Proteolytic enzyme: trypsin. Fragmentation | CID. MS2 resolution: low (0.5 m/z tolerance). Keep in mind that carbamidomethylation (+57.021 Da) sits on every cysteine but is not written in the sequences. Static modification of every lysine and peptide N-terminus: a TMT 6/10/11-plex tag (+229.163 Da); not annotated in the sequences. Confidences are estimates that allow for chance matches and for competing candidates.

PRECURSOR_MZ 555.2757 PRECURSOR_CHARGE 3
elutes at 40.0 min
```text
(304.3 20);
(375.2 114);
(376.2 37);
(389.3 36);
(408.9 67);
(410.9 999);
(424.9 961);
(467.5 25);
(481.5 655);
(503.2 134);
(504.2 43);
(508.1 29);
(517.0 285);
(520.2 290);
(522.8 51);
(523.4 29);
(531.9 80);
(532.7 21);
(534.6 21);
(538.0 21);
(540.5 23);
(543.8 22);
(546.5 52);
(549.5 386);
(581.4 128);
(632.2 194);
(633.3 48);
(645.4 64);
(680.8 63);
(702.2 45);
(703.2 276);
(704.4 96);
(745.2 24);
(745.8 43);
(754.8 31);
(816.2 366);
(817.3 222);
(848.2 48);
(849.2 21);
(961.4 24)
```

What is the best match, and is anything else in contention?
DFLPDGSEAQAER
Reliability: fairly high, 95%

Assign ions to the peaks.
375.2	y3
376.2	y3 isotope
481.5	y9++ or b7++
503.2	y4
504.2	y4 isotope
549.5	p-H2O+++
581.4	b9++
645.4	b10++
680.8	b11++
702.2	b4
703.2	y6
704.4	y6 isotope
745.2	b12++
961.4	b7

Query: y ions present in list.
y3, y4 and y6.

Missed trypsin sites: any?
No missed cleavages.

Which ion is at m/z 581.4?
Identity of m/z 581.4: b9++ - the first 9 residues (DFLPDGSEA), charge 2+.